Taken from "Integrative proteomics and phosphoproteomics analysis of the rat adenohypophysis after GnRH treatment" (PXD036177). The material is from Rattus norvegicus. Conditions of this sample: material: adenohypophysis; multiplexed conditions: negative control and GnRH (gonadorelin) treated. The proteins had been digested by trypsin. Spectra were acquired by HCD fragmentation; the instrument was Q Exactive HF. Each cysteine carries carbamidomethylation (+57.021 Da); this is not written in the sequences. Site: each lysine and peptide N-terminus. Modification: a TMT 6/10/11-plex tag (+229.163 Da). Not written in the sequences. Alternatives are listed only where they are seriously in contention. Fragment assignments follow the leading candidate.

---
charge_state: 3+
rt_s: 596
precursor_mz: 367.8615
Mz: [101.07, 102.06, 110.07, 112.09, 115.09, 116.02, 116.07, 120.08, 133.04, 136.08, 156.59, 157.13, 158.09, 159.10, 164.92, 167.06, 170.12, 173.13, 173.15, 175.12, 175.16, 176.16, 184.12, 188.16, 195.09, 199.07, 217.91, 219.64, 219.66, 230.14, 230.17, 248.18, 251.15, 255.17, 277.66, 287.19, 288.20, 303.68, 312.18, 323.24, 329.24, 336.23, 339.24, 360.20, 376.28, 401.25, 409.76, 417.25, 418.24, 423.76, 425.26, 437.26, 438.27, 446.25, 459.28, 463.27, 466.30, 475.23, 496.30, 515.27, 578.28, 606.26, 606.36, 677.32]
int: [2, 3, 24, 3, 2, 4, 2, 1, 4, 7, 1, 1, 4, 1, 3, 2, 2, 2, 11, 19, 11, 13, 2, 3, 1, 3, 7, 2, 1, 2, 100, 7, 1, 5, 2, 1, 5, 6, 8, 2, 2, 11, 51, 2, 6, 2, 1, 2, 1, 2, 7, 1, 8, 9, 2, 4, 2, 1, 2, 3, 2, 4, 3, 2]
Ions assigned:
230.17  tag ion
110.07  imm H
175.12  y1+
446.25  b2+
312.18  y2+
425.26  y3+
158.09  y1-NH3+
133.04  imm C(cam)
112.09  imm R-NH3
496.30  y4+
677.32  b4+
578.28  a3+
156.59  y2++
Leading candidate: TDCALHR - 95%
Mods: only the fixed ones
Chemical formula: C42[13C]4H77N14[15N]O14S
Calculated mass: 1100.5600 Da
Intensity explained: 45%
Cleavages seen: 5 of 6
Protein: Amyloid beta precursor protein binding family B member 2 (Apbb2, A0A8I6A9I8)
Order taken from the database: T1-D2